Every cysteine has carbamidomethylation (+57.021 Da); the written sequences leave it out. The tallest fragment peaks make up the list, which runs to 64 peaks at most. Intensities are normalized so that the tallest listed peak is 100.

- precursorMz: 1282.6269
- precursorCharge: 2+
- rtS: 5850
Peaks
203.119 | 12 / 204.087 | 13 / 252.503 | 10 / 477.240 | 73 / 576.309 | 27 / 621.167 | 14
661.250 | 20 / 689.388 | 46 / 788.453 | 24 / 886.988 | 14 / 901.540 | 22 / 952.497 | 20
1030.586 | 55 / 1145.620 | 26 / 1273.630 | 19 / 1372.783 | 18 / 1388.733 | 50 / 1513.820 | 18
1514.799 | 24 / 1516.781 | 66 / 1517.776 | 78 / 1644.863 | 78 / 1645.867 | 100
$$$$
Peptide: VMEDADMKKEEIDEIVLVGGSTR
Confidence in the match: 0.99
Mods: none
Calculated mass: 2563.2510 Da
Error: -4.6 ppm
Intensity explained: 82%
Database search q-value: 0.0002
Measured neutral mass: 2563.239 Da
Marked peaks:
1645.867,y15 iso1
1644.863,y15
1517.776,y14 iso1
477.240,y5
1516.781,y14
1030.586,y10
689.388,y7
576.309,y6
1145.620,y11
788.453,y8
901.540,y9
952.497,y17++
661.250,b6
1273.630,precursor-H2O++
886.988,y16++
203.119,a2

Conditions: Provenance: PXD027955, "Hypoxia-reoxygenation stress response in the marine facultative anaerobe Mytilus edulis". The biological material was derived from Mytilus edulis. Conditions of this sample: material: digestive gland mitochondria; extract: phosphoprotein enrichment; treatment: hypoxia-reoxygenation (10 min anoxia, 15 min reoxygenation). Proteins were cut into peptides with trypsin. The mass spectrometer used for acquisition was Q Exactive.